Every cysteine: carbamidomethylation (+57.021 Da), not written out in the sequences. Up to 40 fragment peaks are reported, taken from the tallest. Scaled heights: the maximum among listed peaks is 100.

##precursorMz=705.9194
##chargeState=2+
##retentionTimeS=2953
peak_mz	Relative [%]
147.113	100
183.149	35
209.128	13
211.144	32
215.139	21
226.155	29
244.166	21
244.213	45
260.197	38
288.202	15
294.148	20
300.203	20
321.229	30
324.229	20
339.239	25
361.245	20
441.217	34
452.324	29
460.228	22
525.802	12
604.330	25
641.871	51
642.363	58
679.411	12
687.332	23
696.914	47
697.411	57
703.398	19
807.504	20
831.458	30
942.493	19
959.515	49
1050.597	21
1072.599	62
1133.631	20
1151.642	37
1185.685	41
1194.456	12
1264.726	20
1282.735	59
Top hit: KPLLQQVNETIK
Probability: 0.99
PTMs: none; Theoretical neutral mass: 1409.8242 Da; Precursor error: +0.0 ppm; Share of listed intensity explained: 79%
Annotation:
- 147.11: y(1)
- 1072.60: y(9)
- 1282.74: y(11)
- 697.41: p-NH3++
- 641.87: y(11)++
- 959.52: y(8)
- 696.91: p-H2O++
- 1185.69: y(10)
- 260.20: y(2)
- 1151.64: b(10)
- 183.15: int(PL-CO)
- 211.14: int(PL)
- 831.46: y(7)
- 321.23: b(3)-H2O
- 226.16: b(2)
- 452.32: b(4)
- 339.24: b(3)
- 604.33: y(5)
- 215.14: int(TI)
- 1050.60: b(9)
- 807.50: b(7)
- 1133.63: b(10)-H2O
- 361.25: y(3)
- 324.23: int(PLL)
- 1264.73: b(11)
- 942.49: y(8)-NH3
- 703.40: y(6)
- 209.13: b(2)-NH3
- 679.41: int(PLLQQV)
- 525.80: b(9)++

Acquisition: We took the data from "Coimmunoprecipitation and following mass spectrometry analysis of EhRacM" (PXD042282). Derived from Entamoeba histolytica HM-1:IMSS. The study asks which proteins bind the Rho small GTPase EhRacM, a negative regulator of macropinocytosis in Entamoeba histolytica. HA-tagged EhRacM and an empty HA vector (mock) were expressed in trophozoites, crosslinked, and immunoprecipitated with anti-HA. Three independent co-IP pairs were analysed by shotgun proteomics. Sample conditions: strain: HM-1:IMSS; material: trophozoites; genotype: empty vector (pEhEx-HA mock); treatment: DSP crosslinking; medium: BIS medium; extract: anti-HA co-immunoprecipitation eluate. Proteins were proteolysed with trypsin. Measurements were performed with Orbitrap Fusion Lumos as the instrument.